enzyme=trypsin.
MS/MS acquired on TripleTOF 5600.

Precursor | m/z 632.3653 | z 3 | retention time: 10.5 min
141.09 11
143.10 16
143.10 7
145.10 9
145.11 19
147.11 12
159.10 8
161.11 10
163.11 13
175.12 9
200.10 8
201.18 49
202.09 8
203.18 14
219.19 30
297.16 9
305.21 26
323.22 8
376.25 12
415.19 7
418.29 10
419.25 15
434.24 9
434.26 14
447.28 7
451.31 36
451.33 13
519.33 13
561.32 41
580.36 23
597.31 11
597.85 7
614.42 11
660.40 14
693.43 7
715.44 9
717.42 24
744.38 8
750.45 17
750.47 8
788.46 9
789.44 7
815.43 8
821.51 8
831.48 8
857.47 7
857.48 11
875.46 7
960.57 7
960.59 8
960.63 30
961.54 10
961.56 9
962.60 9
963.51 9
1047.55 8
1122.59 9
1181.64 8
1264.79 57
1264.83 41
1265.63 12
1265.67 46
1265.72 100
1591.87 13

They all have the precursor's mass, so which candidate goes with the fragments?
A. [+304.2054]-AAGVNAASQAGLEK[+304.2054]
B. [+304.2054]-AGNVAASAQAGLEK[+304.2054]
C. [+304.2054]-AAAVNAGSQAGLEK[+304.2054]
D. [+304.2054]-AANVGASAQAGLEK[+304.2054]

D
In terms of matched b and y ions, the counts are 8 for A, 7 for B, 6 for C and 10 for D.

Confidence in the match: 99%
Fragment matches:
mz,ion
376.25,b1
447.28,b2
451.31,y1
561.32,b3
580.36,y2
660.40,b4
717.42,b5
750.47,y4
788.46,b6
821.51,y5
857.48,b7-H2O